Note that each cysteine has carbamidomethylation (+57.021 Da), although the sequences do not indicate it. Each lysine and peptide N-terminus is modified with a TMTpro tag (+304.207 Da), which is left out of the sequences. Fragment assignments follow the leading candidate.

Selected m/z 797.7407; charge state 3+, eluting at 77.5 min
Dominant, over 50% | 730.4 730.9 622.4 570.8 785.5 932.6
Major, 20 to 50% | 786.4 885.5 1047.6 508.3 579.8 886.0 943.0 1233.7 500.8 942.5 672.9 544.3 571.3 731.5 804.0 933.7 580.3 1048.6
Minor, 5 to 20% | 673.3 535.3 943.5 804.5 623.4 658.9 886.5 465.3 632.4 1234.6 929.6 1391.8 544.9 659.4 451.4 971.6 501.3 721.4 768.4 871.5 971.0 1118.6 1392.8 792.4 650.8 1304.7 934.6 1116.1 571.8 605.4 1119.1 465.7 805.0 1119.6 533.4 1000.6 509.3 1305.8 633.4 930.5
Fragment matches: 451.4 (y1), 465.3 (b5^2+), 500.8 (b6^2+), 508.3 (y2), 509.3 (y2 isotope), 533.4 (b2), 535.3 (b7-H2O^2+), 544.3 (b7^2+), 570.8 (b8-H2O^2+), 579.8 (b8^2+), 605.4 (y3-NH3), 622.4 (y3), 623.4 (y3 isotope), 632.4 (b3), 633.4 (b3 isotope), 672.9 (b9^2+), 721.4 (b10-H2O^2+), 730.4 (b10^2+), 768.4 (y4-NH3), 785.5 (y4), 804.0 (b11^2+), 871.5 (y12-H2O^2+), 885.5 (b12^2+), 929.6 (b5), 932.6 (y5), 933.7 (y5 isotope), 942.5 (b13^2+), 1000.6 (b6), 1047.6 (y6), 1048.6 (y6 isotope), 1233.7 (y7), 1234.6 (y7 isotope), 1304.7 (y8), 1305.8 (y8 isotope), 1391.8 (y9), 1392.8 (y9 isotope)
Shortlist: {"EVVCHASAWDFYNGK": "99%"}
PTMs: only the fixed ones; Formula: C96[13C]14H161N23[15N]4O30S; Calculated mass: 2390.1974 Da; Precursor error: +1.2 ppm; Cleavages seen: 12 of 14; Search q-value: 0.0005

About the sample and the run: Species of origin: Macaca mulatta. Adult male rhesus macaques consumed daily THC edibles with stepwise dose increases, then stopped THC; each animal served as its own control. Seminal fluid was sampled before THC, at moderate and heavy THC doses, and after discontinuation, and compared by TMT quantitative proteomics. Sample details: run type: fraction series; material: seminal fluid; mixed conditions: pre-THC, moderate THC, heavy THC and post-discontinuation samples plus pooled reference. Digestion of the proteins employed trypsin. Acquisition was done on Orbitrap Fusion. Low-resolution MS/MS; allow 0.5 m/z on fragment masses.